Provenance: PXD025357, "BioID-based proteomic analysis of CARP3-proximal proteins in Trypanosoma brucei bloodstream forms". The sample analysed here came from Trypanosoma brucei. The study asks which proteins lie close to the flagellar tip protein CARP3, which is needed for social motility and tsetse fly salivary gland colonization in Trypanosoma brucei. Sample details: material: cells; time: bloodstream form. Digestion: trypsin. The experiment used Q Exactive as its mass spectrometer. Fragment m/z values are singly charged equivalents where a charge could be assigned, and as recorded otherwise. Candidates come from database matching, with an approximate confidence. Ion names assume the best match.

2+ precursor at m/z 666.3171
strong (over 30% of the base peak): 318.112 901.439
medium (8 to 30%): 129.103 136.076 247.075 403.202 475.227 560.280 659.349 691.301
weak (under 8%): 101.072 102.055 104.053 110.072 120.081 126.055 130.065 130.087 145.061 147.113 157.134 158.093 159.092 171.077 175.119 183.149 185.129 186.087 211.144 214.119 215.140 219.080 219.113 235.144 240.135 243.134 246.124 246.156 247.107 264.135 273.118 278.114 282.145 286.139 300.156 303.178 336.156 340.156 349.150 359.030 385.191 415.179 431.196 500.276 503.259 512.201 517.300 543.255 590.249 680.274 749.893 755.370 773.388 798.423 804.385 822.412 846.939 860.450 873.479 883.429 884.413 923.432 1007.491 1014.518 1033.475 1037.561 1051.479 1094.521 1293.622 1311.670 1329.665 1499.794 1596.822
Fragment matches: 901.439 is y8; 318.112 is b3; 247.075 is b2; 475.227 is y4; 691.301 is y6; 403.202 is a4; 183.149 is internal-IP-CO; 157.134 is internal-AI-CO; 303.178 is y2; 884.413 is y8-NH3; 804.385 is y7; 104.053 is Imm-M; 211.144 is internal-IP; 101.072 is Imm-Q; 219.080 is a2; 300.156 is internal-DAI; 215.140 is internal-IT; 431.196 is b4; 590.249 is y5; 185.129 is internal-AI; 883.429 is y8-H2O; 1014.518 is y9
Proposed peptide: MDAIPITDGDRQ [99%]
Modified residues: none
Molecular formula: C54H90N16O21S
Cleavages seen: 8 of 11
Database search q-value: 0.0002
Organism: Trypanosoma brucei